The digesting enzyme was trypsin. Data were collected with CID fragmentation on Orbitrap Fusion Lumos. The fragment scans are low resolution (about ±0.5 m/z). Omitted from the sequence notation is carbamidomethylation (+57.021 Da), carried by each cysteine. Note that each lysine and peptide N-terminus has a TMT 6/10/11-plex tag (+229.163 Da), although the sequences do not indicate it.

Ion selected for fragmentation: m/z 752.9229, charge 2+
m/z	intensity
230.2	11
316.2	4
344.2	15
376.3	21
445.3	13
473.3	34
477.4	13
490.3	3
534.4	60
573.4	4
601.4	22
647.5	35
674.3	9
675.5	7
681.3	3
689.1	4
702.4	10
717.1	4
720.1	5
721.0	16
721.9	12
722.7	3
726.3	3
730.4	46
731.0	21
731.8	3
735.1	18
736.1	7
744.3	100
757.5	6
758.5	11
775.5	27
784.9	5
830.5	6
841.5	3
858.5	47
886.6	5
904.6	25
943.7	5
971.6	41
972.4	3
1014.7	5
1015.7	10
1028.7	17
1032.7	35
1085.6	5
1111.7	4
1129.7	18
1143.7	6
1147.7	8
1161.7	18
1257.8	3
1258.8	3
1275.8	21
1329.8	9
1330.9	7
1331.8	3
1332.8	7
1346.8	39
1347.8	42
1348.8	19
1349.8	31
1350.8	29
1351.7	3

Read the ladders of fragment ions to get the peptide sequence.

Precursor m/z = 752.9229, charge = 2+, neutral mass = 1503.831 Da.

From the C-terminus, the y series, with water plus one proton (19.018) as its origin:
y1 376.3: +357.3 = K(+229.16)
y2 477.4: +101.1 = T
y3 534.4: +57.0 = G
y4 647.5: +113.1 = L/I
y5 775.5: +128.0 = Q
y6 904.6: +129.1 = E
y7 1032.7: +128.1 = Q
y8 1161.7: +129.0 = E
Last y ion to MH+: 343.1 = N with the terminal +229.16

The b series is read from the N-terminus and starts from a proton (1.007):
b1 344.2: +343.2 = N with the terminal +229.16
b2 473.3: +129.1 = E
b3 601.4: +128.1 = Q
b4 730.4: +129.0 = E
b5 858.5: +128.1 = Q
b6 971.6: +113.1 = L/I
b7 1028.7: +57.1 = G
b8 1129.7: +101.0 = T
Last b -> MH+ - H2O (whole peptide): 357.1 = K(+229.16)

matched_peptide = NEQEQLGTK; calculated_mass = 1503.830 Da. The mass differences alone cannot distinguish L from I.

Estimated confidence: 0.99
Fragment assignments: 376.3 is y1 +K, 477.4 is y2 +T, 534.4 is y3 +G, 647.5 is y4 +L, 775.5 is y5 +Q, 904.6 is y6 +E, 1032.7 is y7 +Q, 1161.7 is y8 +E, 344.2 is b1 +N, 473.3 is b2 +E, 601.4 is b3 +Q, 730.4 is b4 +E, 858.5 is b5 +Q, 971.6 is b6 +L, 1028.7 is b7 +G, 1129.7 is b8 +T, 757.5 is y5-H2O, 758.5 is y5-NH3, 886.6 is y6-H2O, 1014.7 is y7-H2O, 1015.7 is y7-NH3, 1143.7 is y8-H2O, 841.5 is b5-NH3, 1111.7 is b8-H2O, 316.2 is a1, 445.3 is a2, 573.4 is a3, 702.4 is a4, 830.5 is a5, 943.7 is a6, 744.3 is precursor-H2O^2, 972.4 is b6 isotope